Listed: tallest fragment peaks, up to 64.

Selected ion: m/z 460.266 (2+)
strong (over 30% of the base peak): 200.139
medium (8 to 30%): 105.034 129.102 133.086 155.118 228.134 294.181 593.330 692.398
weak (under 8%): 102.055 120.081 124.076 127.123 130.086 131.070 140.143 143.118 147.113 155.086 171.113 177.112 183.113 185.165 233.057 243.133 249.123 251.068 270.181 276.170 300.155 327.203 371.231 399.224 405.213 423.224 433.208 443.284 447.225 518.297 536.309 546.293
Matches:
1) [Carbamidomethyl]-GLVGIEFK	moderate, 70%
2) another sequence or form	very weak, 30%
Measured neutral mass: 918.517 Da
Ion assignments:
- 102.06: immonium E
- 120.08: immonium F
- 129.10: y(1)-H2O
- 130.09: y(1)-NH3
- 143.12: int. GI-CO
- 147.11: y(1)
- 171.11: int. GI
- 200.14: a(2)
- 228.13: b(2)
- 243.13: int. IE
- 270.18: int. LVG
- 276.17: y(2)-H2O
- 294.18: y(2)
- 300.16: int. GIE
- 327.20: b(3)
- 399.22: int. VGIE
- 405.21: y(3)-H2O
- 423.22: y(3)
- 447.23: int. GIEF
- 518.30: y(4)-H2O
- 536.31: y(4)
- 593.33: y(5)
- 692.40: y(6)

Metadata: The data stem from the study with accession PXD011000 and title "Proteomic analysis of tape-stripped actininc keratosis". Sample: Homo sapiens. Sample conditions: material: skin stratum corneum (tape strip); clinical group: normal skin. Proteolysis: trypsin. MS instrument: Q Exactive | fragmentation: HCD.